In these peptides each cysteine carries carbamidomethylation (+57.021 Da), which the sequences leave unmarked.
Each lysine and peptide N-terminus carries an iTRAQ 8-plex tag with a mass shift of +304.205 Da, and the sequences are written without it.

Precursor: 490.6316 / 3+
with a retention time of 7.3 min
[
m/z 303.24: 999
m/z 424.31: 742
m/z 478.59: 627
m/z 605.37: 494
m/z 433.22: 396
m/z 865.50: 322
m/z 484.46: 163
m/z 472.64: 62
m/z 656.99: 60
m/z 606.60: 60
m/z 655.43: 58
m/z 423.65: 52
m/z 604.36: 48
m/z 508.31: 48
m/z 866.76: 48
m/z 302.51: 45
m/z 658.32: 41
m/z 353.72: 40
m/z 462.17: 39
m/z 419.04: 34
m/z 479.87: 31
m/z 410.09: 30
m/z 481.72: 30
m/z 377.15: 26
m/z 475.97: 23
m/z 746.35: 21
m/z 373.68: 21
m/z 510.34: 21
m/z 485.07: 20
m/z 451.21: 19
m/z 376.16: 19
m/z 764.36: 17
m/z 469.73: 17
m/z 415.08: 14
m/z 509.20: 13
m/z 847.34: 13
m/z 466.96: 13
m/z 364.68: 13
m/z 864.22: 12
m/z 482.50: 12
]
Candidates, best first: {"VSVSSTPGK": "near certain, 98%"}
Modified residues: only the fixed ones
Theoretical neutral mass: 1468.8711 Da
Backbone bonds with an ion: 4 of 8
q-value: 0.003
Protein match: Large subunit GTPase 1 (LSG1, P53145)
Organism: Saccharomyces cerevisiae
Residues whose order the peaks leave open: V1-S5
Interpreted peaks:
[
m/z 303.24: 999 y3++
m/z 424.31: 742 b6-H2O++
m/z 478.59: 627 none
m/z 605.37: 494 y3+
m/z 433.22: 396 b6++ or y1-H2O+
m/z 865.50: 322 b6+
m/z 484.46: 163 prec-H2O+++
m/z 472.64: 62 none
m/z 656.99: 60 none
m/z 606.60: 60 none
m/z 655.43: 58 none
m/z 423.65: 52 none
m/z 604.36: 48 none
m/z 508.31: 48 y2+
m/z 866.76: 48 none
m/z 302.51: 45 none
m/z 658.32: 41 none
m/z 353.72: 40 y4++
m/z 462.17: 39 none
m/z 419.04: 34 none
m/z 479.87: 31 none
m/z 410.09: 30 none
m/z 481.72: 30 none
m/z 377.15: 26 none
m/z 475.97: 23 none
m/z 746.35: 21 none
m/z 373.68: 21 none
m/z 510.34: 21 b8++
m/z 485.07: 20 none
m/z 451.21: 19 none
m/z 376.16: 19 none
m/z 764.36: 17 none
m/z 469.73: 17 none
m/z 415.08: 14 none
m/z 509.20: 13 y2+ M+1
m/z 847.34: 13 none
m/z 466.96: 13 none
m/z 364.68: 13 none
m/z 864.22: 12 none
m/z 482.50: 12 none
]

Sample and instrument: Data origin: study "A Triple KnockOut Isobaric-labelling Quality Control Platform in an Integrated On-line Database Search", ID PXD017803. The sample analysed here came from Saccharomyces cerevisiae. The protease used was trypsin. Fragment ions were generated by CID. The fragment scans are low resolution (about ±0.5 m/z).